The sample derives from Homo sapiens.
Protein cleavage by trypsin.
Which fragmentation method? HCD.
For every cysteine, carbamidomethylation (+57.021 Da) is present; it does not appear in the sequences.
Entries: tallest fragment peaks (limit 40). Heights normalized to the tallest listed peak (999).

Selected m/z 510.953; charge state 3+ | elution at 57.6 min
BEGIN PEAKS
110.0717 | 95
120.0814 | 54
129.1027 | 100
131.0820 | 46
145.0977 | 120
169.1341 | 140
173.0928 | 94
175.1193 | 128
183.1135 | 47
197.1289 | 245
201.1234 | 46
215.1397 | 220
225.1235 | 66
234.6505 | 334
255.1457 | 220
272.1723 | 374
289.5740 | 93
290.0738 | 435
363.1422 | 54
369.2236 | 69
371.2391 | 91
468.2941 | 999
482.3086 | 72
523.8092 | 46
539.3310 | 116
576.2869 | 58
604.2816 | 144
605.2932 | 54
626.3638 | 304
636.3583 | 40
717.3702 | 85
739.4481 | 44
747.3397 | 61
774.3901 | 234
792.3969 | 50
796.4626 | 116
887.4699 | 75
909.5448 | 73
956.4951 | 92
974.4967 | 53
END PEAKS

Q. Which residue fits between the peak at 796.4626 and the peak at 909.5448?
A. The difference is 113.0822, which corresponds to leucine or isoleucine (L/I), residue mass 113.0841.

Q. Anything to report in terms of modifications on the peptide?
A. None to report.

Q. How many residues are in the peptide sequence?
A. Peptide length = 14 residues.

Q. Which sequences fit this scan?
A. ELQNHLGLSAPVPR
Reliability: 99%
Alternatives: none in contention

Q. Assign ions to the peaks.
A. 468.2941: y4, 272.1723: y2, 234.6505: y4(2+), 626.3638: y6, 197.1289: internal-PV, 774.3901: b7-H2O, 255.1457: y2-NH3, 215.1397: a2, 604.2816: b5-H2O, 169.1341: internal-PV-CO, 175.1193: y1, 539.3310: y5, 796.4626: y8, 110.0717: imm H, 371.2391: y3, 717.3702: b6-H2O, 887.4699: b8-H2O, 909.5448: y9, 225.1235: b2-H2O, 792.3969: b7, 183.1135: internal-LS-H2O, 523.8092: y10(2+), 201.1234: internal-LS, 739.4481: y7

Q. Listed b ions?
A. b7.